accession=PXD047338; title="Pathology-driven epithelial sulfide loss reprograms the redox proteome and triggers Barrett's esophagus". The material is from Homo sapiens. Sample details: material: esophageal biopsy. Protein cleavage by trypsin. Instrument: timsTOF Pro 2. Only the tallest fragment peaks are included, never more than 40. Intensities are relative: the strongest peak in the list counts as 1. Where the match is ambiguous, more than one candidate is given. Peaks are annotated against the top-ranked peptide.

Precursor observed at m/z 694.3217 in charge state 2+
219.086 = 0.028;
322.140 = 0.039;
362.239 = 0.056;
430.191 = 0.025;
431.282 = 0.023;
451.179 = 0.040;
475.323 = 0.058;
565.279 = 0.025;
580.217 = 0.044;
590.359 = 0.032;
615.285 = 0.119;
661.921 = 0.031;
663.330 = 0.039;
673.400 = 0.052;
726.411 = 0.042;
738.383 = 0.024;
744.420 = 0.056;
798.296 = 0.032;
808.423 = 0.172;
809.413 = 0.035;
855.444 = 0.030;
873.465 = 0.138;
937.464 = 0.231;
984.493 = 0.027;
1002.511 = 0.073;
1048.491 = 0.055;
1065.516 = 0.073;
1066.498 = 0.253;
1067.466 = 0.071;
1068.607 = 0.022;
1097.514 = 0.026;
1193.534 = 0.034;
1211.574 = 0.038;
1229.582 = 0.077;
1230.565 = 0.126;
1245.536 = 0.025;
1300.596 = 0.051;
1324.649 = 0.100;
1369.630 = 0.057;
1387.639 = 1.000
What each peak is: y3 +SKK 362.24; y4 +I 475.32; y5 +D 590.36; y7 +AM[+15.9949] 808.42; y8 +E 937.46; y9 +Q[+0.9840] 1066.50; y10 +Y 1229.58; y10^2+ 615.29; y11 +A 1300.60; b3 +SAY 322.14; b4 +Q[+0.9840] 451.18; b5 +E 580.22; b7 +AM[+15.9949] 798.30; y7-CH4SO 744.42; y8-CH4SO 873.47; y9-CH4SO 1002.51; y9-H2O 1048.49; y10-H2O 1211.57; precursor 1387.64
Sequence: SAYQ[+0.9840]EAM[+15.9949]DISKK (confidence 99%)
Modified residues: deamidation on Q4 and oxidation on M7 | Formula: C58H94N14O23S | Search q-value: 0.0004 | Protein match: 14-3-3 protein sigma (SFN, P31947) | Residues: 149-160 | Observed mass: 1386.629 Da | Residues the ladder does not order: A6-M7, S10-K12